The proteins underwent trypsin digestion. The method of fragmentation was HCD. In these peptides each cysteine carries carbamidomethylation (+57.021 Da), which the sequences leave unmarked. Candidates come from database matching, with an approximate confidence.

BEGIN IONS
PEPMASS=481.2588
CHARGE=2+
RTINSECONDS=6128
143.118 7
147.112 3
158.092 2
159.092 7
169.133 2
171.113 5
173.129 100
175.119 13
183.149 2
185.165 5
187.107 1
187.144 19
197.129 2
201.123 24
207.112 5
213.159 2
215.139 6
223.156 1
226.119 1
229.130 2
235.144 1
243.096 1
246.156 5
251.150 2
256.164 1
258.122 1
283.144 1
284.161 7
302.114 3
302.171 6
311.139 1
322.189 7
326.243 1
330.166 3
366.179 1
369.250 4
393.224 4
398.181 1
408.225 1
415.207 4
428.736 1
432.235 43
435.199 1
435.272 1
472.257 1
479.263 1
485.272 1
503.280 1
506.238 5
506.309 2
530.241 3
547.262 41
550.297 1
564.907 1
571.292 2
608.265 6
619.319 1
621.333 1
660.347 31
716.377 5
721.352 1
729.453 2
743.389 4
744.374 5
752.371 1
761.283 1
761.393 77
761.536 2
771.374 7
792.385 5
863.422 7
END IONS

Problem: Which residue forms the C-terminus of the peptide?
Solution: It is arginine (R).

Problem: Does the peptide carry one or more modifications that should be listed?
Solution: No, none to report.

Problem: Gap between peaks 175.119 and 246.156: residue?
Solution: Spacing 71.037 -> alanine (A), residue mass 71.037.

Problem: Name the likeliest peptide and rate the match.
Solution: SLTLDWAR, probability 99%

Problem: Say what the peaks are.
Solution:
y1-NH3	158.092
imm(W)	159.092
a2	173.129
y1	175.119
int. LT-CO	187.144
int. LT-H2O	197.129
b2	201.123
int. LT	215.139
y2-NH3	229.130
y2	246.156
int. WA	258.122
b3-H2O	284.161
int. DW	302.114
b3	302.171
int. TLD	330.166
y3-NH3	415.207
y7-H2O 2+	428.736
y3	432.235
precursor-H2O 2+	472.257
y4-NH3	530.241
y4	547.262
y5	660.347
y6-H2O	743.389
y6-NH3	744.374
y6	761.393

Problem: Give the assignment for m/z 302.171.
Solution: The peak at m/z 302.171 is the ion b3, which here means the first 3 residues (SLT), charge 1+.

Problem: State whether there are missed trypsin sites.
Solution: Zero missed sites.